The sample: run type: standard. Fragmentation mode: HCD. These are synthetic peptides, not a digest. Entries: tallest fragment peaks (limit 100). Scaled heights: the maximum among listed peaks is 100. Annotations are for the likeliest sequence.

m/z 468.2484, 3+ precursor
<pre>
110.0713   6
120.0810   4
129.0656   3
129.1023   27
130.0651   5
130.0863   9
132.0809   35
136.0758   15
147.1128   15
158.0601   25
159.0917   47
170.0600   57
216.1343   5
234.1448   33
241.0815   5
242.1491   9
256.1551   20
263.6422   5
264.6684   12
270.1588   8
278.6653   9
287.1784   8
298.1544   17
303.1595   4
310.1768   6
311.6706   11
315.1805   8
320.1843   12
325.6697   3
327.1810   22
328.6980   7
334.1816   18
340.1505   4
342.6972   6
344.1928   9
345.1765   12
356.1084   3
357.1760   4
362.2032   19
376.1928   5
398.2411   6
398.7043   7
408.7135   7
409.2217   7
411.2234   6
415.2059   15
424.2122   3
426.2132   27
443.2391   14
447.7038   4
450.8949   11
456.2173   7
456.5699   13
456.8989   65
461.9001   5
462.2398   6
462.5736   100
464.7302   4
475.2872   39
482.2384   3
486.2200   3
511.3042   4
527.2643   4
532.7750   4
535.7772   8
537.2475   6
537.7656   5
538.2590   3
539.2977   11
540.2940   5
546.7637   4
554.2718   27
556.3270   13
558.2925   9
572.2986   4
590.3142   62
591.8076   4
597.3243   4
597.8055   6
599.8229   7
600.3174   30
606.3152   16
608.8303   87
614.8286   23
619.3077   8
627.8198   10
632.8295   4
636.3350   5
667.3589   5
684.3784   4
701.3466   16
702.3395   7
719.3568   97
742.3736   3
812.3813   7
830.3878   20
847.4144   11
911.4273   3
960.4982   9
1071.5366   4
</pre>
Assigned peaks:
m/z 147.1128: y1 +K
m/z 234.1448: y2 +S
m/z 362.2032: y3 +Q
m/z 475.2872: y4 +L
m/z 590.3142: y5 +D
m/z 719.3568: y6 +E
m/z 847.4144: y7 +Q
m/z 424.2122: y7++
m/z 960.4982: y8 +L
m/z 608.8303: y10++ +KQ
m/z 315.1805: b2 +WK
m/z 443.2391: b3 +Q
m/z 556.3270: b4 +L
m/z 278.6653: b4++
m/z 684.3784: b5 +Q
m/z 342.6972: b5++
m/z 464.7302: b7++ +ED
m/z 129.1023: y1-H2O
m/z 130.0863: y1-NH3
m/z 216.1343: y2-H2O
m/z 344.1928: y3-H2O
m/z 345.1765: y3-NH3
m/z 572.2986: y5-H2O
m/z 701.3466: y6-H2O
m/z 830.3878: y7-NH3
m/z 415.2059: y7-H2O++
m/z 1071.5366: y9-NH3
m/z 535.7772: y9-H2O++
m/z 599.8229: y10-H2O++
m/z 600.3174: y10-NH3++
m/z 298.1544: b2-NH3
m/z 426.2132: b3-NH3
m/z 539.2977: b4-NH3
m/z 667.3589: b5-NH3
m/z 334.1816: b5-NH3++
m/z 398.7043: b6-NH3++
m/z 911.4273: b7-NH3
m/z 456.2173: b7-NH3++
m/z 462.5736: precursor-NH3+++
m/z 242.1491: int QL
m/z 357.1760: int DLQ
m/z 486.2200: int LQED
m/z 159.0917: Imm-W
Leading candidate: WKQLQEDLQSK (99%)
Mods: none; Molecular formula: C62H99N17O20; Precursor mass error: -1.3 ppm; Measured neutral mass: 1401.723 Da; Stretches of unproven order: none